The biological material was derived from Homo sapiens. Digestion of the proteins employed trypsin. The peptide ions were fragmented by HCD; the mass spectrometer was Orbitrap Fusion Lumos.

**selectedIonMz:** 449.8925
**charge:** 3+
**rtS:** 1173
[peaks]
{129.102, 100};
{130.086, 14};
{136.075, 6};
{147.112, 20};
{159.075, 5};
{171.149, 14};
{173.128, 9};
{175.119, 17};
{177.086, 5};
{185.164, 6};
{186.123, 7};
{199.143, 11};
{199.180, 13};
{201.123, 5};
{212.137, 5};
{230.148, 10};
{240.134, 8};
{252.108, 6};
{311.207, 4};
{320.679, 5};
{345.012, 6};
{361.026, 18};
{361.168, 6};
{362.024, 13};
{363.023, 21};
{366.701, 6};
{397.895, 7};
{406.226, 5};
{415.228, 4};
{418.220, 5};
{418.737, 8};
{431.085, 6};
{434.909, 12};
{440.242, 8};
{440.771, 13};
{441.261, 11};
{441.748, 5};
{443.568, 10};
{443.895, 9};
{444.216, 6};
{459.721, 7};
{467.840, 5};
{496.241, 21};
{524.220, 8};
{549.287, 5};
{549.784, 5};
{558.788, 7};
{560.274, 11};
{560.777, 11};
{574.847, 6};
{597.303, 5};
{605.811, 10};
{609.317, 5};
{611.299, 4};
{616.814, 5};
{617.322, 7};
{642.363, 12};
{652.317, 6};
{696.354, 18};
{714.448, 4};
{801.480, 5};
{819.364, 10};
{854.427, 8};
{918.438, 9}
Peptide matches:
#1 HNGTGGKSIYGEK	high, 99%
Calculated mass: 1346.6579 Da
Precursor mass error: -1.6 ppm
Share of listed intensity explained: 37%
Bonds covered: 7 of 12
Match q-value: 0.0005
Source protein: Peptidyl-prolyl cis-trans isomerase A (PPIA, P62937)
Protein's organism: Homo sapiens
Neutral mass: 1346.656 Da
Peak annotations:
mz,ion
129.10,y1-H2O
130.09,y1-NH3
136.08,imm Y
147.11,y1
252.11,b2
361.17,b8-H2O 2+
443.90,precursor-H2O 3+
444.22,precursor-NH3 3+
496.24,y4
524.22,b6
605.81,y12 2+
609.32,y5
652.32,b7
696.35,y6